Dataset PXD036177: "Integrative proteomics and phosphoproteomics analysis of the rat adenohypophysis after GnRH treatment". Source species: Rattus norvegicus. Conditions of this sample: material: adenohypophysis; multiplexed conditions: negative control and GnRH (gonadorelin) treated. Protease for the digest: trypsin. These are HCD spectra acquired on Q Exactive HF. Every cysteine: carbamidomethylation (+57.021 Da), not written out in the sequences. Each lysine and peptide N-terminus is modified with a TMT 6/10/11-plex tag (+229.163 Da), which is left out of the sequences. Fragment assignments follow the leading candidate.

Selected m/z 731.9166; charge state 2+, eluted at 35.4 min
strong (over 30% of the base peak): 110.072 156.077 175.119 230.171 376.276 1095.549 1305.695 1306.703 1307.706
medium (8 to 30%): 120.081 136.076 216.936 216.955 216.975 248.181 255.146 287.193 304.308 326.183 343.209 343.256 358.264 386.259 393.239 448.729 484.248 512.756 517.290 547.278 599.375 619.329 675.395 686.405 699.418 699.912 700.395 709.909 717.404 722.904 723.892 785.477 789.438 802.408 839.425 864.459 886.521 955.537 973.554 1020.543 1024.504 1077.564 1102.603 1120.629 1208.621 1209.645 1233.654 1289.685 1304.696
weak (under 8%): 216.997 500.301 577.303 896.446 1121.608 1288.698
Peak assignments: 230.171 -> cleaved tag | 175.119 -> y1+ | 326.183 -> y3-NH3+ | 287.193 -> b1+ | 1077.564 -> y11+ | 722.904 -> precursor-H2O++ | 386.259 -> b2+ | 1120.629 -> b10+ | 358.264 -> a2+ | 686.405 -> b6+ | 343.209 -> y3+ | 973.554 -> b9+ | 120.081 -> F immonium | 599.375 -> b5+ | 785.477 -> b7+ | 1020.543 -> y10+ | 955.537 -> b9-H2O+ | 886.521 -> b8+ | 1102.603 -> b10-H2O+ | 864.459 -> y8+ | 500.301 -> b4+ | 1288.698 -> b12+ | 577.303 -> y5+
Top hit: GVGGVSVTSFPAR, very high, 99%
Calculated monoisotopic mass: 1461.8143 Da; Explained intensity: 34%; Bond coverage: 11 of 12; Observed mass: 1461.819 Da; Order not shown by the fragments: P11-A12